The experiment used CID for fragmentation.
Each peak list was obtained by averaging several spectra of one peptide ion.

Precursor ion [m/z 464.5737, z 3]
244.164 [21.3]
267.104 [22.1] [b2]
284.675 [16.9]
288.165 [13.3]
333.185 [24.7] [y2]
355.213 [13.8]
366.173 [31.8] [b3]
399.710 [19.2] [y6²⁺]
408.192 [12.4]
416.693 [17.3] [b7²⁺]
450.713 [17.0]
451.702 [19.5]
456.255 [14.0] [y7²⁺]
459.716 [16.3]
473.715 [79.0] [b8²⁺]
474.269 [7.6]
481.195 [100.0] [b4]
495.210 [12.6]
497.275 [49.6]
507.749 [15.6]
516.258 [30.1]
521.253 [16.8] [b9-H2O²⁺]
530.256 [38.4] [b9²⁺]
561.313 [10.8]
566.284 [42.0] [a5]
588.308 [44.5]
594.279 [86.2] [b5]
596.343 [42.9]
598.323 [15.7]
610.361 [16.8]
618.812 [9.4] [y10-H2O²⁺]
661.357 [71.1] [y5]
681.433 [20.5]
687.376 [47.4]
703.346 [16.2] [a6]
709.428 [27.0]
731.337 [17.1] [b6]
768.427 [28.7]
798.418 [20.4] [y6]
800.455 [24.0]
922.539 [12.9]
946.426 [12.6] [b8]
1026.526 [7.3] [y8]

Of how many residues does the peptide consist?
Peptide length = 11 residues.

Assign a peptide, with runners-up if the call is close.
HEVDLHTNIWK (prob. 99%)

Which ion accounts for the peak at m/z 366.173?
m/z 366.173 is due to b3, that is, the first 3 residues (HEV), charge 1+.

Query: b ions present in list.
b2, b3, b4, b5, b6, b7, b8 and b9.